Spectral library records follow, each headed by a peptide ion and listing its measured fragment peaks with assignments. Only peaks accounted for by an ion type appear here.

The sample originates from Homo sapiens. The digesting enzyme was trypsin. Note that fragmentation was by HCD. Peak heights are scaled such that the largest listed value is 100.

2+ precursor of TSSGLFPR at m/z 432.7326
{112.088, 2} [immonium R-NH3], {117.066, 2} [internal SG-CO], {120.081, 11} [immonium F], {127.050, 5} [internal SG-H2O], {145.061, 8} [internal SG], {147.076, 2} [internal SS-CO], {157.061, 3} [internal SS-H2O], {158.093, 5} [y1-NH3], {161.092, 53} [a2], {171.077, 16} [b2-H2O]
{175.072, 2} [internal SS], {175.119, 33} [y1], {189.087, 25} [b2], {233.165, 3} [internal LF-CO], {240.135, 30} [internal SGL-H2O], {254.160, 3} [y2-H2O], {255.145, 33} [y2-NH3], {258.109, 3} [b3-H2O], {258.145, 8} [internal SGL], {261.160, 2} [internal LF]
{272.172, 36} [y2], {401.229, 3} [y3-H2O], {402.214, 8} [y3-NH3], {419.241, 68} [y3], {532.326, 21} [y4], {589.347, 48} [y5], {658.365, 4} [y6-H2O], {676.378, 100} [y6], {745.402, 6} [y7-H2O], {746.391, 2} [y7-NH3]
{763.411, 13} [y7]
Confidence in the match: firm

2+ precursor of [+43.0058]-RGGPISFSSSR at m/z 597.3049
{86.097, 24} [immonium L/I], {112.087, 14} [immonium R-NH3], {120.081, 22} [immonium F], {155.081, 6} [internal GP], {157.108, 6} [y1-H2O], {158.092, 17} [y1-NH3], {175.119, 44} [y1], {200.114, 17} [b1], {212.104, 3} [internal GGP], {245.124, 12} [y2-NH3]
{262.150, 3} [y2], {297.128, 3} [b3-NH3], {332.156, 4} [y3-NH3], {394.184, 3} [b4-NH3], {419.188, 3} [y4-NH3], {436.214, 7} [y4], {507.273, 2} [b5-NH3], {524.291, 3} [b5], {583.285, 9} [y5], {588.297, 10} [precursor-H2O^2]
{588.791, 100} [precursor-NH3^2], {593.315, 3} [b6-H2O], {594.304, 4} [b6-NH3], {611.323, 4} [b6], {670.312, 27} [y6], {783.398, 3} [y7], {845.420, 3} [b8], {880.451, 7} [y8], {991.492, 2} [a10], {994.496, 24} [y10]
{1019.478, 3} [b10]
Confidence in the match: firm